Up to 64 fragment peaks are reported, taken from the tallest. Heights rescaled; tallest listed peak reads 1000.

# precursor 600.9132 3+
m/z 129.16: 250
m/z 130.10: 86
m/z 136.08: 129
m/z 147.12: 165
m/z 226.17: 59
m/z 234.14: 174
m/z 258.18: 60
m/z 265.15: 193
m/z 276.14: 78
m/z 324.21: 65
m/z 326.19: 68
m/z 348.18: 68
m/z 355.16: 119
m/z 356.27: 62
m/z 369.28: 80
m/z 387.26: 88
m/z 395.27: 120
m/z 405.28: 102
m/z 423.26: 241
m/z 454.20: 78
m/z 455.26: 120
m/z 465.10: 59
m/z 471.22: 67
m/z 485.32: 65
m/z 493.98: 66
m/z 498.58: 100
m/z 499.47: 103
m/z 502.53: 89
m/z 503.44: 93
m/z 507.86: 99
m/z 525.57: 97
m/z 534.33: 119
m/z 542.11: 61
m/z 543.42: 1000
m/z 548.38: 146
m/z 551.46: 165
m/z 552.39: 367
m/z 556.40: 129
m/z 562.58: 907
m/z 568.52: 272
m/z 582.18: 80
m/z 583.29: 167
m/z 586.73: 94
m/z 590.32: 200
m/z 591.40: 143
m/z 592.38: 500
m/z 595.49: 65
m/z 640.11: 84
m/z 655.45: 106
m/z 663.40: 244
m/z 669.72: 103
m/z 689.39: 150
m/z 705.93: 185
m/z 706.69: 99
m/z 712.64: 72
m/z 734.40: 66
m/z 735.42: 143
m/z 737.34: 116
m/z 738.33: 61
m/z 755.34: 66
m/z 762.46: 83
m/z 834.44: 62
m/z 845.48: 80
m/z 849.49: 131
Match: EYTHSHVC[Carbamidomethyl]VSAS[Phospho]ESK
Confidence: 0.65
Alternatives: EYTHSHVC[Carbamidomethyl]VS[Phospho]ASESK (prob. 0.30)
The fragments leave the site open.
Protein's organism: Homo sapiens
Annotated peaks, taking the likeliest candidate: y(1)-H2O+ (129.16) | imm. Y (136.08) | y(1)+ (147.12) | y(2)+ (234.14) | a(2)+ (265.15) | b(8)++ (507.86) | y(10)-H3PO4++ (543.42) | b(9)-H2O++ (548.38) | b(14)+++ (552.39) | p-H3PO4+++ (568.52) | y(5)-H2O+ or y(10)-H2O++ (583.29) | y(6)-H3PO4+ or a(5)+ (590.32) | y(10)++ (592.38) | y(12)-H3PO4++ (655.45) | y(7)-H3PO4+ (689.39) | y(13)-H3PO4++ (705.93) | b(13)-H3PO4++ (735.42) | b(6)-H2O+ (737.34) | b(6)-H2O+ iso1 (738.33) | b(6)+ (755.34)

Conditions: Sample source (organism): Homo sapiens. Conditions of this sample: material: fresh frozen brain tissue; clinical group: normal brain. Instrument of acquisition: Orbitrap Fusion Lumos. Fragments were measured at unit resolution, so match them within 0.5 m/z.